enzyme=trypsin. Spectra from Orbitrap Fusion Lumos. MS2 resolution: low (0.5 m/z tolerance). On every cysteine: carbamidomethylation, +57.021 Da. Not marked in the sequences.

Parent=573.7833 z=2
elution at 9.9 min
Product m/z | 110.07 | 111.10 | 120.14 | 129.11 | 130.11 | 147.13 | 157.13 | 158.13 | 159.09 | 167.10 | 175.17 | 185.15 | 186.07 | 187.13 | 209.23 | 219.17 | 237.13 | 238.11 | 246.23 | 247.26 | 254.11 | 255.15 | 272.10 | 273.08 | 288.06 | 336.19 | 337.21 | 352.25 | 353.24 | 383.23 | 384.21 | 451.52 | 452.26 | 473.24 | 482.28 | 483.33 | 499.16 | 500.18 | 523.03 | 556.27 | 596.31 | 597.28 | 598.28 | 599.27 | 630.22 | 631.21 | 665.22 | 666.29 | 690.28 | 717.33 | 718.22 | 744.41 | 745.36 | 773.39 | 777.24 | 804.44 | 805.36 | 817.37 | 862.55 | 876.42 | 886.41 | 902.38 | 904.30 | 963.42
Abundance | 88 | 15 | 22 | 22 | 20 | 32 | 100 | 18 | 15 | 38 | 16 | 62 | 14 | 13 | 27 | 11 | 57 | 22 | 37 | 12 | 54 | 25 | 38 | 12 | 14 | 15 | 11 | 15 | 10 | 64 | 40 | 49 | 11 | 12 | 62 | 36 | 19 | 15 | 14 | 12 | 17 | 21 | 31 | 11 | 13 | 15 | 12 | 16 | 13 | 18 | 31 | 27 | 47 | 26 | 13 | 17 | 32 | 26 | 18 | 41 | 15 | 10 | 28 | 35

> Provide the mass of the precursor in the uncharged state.
Mass (neutral) 1145.552 Da, computed as (m/z − 1.00728) × 2.

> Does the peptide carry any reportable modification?
No, nothing to report.

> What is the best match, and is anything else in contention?
* SPSMLTGNSPR (near certain, 98%)

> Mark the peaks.
157.13: a2 | 167.10: b2-H2O | 175.17: y1 | 185.15: b2 | 254.11: b3-H2O or y2-H2O | 272.10: y2 or b3 | 473.24: y4 | 631.21: y6 | 744.41: y7

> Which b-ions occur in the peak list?
b2.

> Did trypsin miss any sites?
None were missed.

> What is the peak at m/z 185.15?
The ion b2 accounts for m/z 185.15: the first 2 residues (SP), charge 1+.

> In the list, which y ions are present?
y1, y4, y6 and y7.